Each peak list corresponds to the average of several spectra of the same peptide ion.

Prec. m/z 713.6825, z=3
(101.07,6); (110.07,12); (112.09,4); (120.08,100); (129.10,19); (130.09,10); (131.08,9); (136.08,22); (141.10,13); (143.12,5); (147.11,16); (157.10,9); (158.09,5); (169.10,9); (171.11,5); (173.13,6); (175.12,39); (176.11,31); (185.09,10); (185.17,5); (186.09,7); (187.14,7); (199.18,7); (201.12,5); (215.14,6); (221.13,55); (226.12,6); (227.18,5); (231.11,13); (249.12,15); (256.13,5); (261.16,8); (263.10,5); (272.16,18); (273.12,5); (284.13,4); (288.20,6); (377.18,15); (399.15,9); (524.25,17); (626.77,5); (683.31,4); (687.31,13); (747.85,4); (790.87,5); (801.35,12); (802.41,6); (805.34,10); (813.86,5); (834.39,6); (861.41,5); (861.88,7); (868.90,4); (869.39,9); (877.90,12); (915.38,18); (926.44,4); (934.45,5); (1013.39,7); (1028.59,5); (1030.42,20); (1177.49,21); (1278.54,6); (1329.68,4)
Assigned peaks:
* 101.07 = Q immonium
* 129.10 = y1-H2O
* 130.09 = y1-NH3
* 131.08 = y2^2
* 147.11 = y1
* 261.16 = y2
* 272.16 = b3
* 790.87 = y15^2
* 834.39 = y16^2
* 868.90 = y17-H2O^2
* 869.39 = y17-NH3^2
* 877.90 = y17^2
* 934.45 = y18^2
Plausible peptides:
  TGLLSSSAASGVPQVENLENK with a potassium ion in place of a proton (+37.956 Da); the site is not settled [0.90]
Protein: Argininosuccinate synthase (argG, P0A6E4) | Protein's organism: Escherichia coli

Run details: The sample derives from Escherichia coli. Method used for fragmentation: HCD.